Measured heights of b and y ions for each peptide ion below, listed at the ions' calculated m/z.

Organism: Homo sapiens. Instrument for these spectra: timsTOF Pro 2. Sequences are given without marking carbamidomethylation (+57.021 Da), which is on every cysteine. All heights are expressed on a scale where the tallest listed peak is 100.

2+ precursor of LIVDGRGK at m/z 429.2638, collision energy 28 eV
227.175 [7] <b2+>
326.244 [9] <b3+>
417.257 [33] <y4+>
532.284 [31] <y5+>
631.352 [100] <y6+>
744.436 [31] <y7+>

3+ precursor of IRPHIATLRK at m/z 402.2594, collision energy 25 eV
367.245 [64] <b3+>
504.304 [100] <b4+>
517.346 [10] <y4+>
588.383 [37] <y5+>
617.388 [55] <b5+>
701.467 [53] <y6+>
789.473 [38] <b7+>

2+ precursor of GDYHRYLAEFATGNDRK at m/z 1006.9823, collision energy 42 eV
303.214 [100] <y2+>
418.241 [30] <y3+>
690.353 [48] <y6+>
908.458 [32] <y8+>
1108.538 [43] <y10+>
1481.681 [40] <b13+>

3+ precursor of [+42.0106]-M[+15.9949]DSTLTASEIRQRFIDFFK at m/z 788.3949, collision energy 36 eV
294.181 [29] <y2+>
305.080 [27] <b2+>
392.112 [40] <b3+>
441.250 [91] <y3+>
493.160 [25] <b4+>
556.277 [29] <y4+>
606.244 [17] <b5+>
685.391 [39] <y10++>
696.327 [23] <b12++>
707.292 [11] <b6+>
774.378 [37] <b13++>
778.329 [47] <b7+>
793.428 [19] <y12++>
816.429 [56] <y6+>
828.946 [23] <y13++>
847.912 [32] <b14++>
879.470 [68] <y14++>
904.454 [25] <b15++>
936.012 [51] <y15++>
961.967 [3] <b16++>
986.536 [85] <y16++>
1030.052 [35] <y17++>
1035.502 [61] <b17++>
1087.566 [100] <y18++>
1100.589 [27] <y8+>
1109.036 [32] <b18++>